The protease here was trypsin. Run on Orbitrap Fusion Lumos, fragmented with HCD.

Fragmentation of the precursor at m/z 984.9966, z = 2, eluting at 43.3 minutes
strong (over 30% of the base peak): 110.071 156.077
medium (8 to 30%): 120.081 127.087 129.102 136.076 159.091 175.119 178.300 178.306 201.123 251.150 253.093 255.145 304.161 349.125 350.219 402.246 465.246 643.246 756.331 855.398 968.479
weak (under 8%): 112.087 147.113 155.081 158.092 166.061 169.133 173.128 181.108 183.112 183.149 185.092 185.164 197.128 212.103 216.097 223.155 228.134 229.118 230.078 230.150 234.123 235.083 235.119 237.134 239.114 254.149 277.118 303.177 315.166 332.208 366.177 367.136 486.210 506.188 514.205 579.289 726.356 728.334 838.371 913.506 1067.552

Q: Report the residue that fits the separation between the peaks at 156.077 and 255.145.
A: Here the gap is 99.068, a match for valine (V) with its residue mass of 99.068.

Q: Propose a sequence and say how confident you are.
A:
1. VLHDNFEIVQGLM[Oxidation]TTVH (0.99)

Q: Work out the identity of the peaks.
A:
110.071 → immonium H
120.081 → immonium F
156.077 → y1
185.164 → a2
237.134 → y2-H2O
255.145 → y2
332.208 → b3-H2O
350.219 → b3
366.177 → LHD internal
367.136 → HDN internal
465.246 → b4
506.188 → DNFE internal
514.205 → HDNF internal
579.289 → b5
726.356 → b6
838.371 → b7-NH3
855.398 → b7
968.479 → b8
1067.552 → b9

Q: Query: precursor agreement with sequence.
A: The calculated value is m/z 984.9960, and the resulting error is +0.6 ppm.

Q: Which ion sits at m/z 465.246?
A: The identity of the m/z 465.246 peak is b4: the first 4 residues (VLHD), charge 1+.

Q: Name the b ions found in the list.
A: b3, b4, b5, b6, b7, b8 and b9.